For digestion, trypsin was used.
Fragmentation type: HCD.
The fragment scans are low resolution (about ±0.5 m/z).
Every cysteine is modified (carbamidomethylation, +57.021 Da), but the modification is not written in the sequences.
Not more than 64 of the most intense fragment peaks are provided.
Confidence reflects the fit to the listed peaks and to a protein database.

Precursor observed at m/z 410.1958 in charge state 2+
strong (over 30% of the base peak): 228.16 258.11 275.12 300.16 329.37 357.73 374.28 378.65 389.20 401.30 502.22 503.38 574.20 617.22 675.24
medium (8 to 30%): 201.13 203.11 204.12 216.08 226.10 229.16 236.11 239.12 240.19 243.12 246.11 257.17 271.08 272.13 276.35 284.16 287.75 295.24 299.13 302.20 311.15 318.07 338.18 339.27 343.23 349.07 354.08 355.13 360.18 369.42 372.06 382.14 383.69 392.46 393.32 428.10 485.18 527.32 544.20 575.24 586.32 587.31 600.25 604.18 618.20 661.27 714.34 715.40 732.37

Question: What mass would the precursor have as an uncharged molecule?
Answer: 818.377 Da [(m/z − 1.00728) × 2].

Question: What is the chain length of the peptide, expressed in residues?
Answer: 7 residues in total.

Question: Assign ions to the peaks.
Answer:
mz,ion
275.12,y2
389.20,y3
502.22,y4
617.22,y5
203.11,b2
318.07,b3
485.18,y4-NH3
600.25,y5-NH3
401.30,parent-H2O++
618.20,y5 M+1

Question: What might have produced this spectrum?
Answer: DSDLNQK
Conf.: fairly confident

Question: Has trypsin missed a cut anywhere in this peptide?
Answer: Zero missed sites.